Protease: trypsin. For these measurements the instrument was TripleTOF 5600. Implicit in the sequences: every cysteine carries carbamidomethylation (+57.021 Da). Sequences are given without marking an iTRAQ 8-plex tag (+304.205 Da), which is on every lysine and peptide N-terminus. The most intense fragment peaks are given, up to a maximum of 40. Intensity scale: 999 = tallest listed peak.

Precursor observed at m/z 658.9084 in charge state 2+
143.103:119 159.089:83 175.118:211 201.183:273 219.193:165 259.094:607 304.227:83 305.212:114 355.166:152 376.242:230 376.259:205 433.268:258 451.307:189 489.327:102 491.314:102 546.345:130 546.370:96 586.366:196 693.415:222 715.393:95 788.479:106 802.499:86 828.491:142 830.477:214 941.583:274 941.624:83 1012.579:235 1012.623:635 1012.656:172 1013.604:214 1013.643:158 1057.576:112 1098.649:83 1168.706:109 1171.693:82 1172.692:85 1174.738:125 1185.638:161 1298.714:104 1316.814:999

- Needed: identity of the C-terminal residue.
  R, arginine.

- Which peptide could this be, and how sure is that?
  ALLEGLLQR (confidence 99%)

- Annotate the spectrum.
  m/z 175.118: y1
m/z 586.366: y5
m/z 828.491: y7
m/z 941.583: y8
m/z 376.242: b1
m/z 489.327: b2
m/z 788.479: b5
m/z 1316.814: precursor
m/z 305.212: intact tag

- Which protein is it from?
  G protein-coupled receptor kinase (GRK3, A0ABI7Y379), residues 437 to 445.

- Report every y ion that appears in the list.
  y1, y5, y7 and y8.

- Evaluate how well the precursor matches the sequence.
  The deviation from the calculated m/z of 658.9138 is -8.2 ppm.

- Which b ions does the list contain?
  b1, b2 and b5.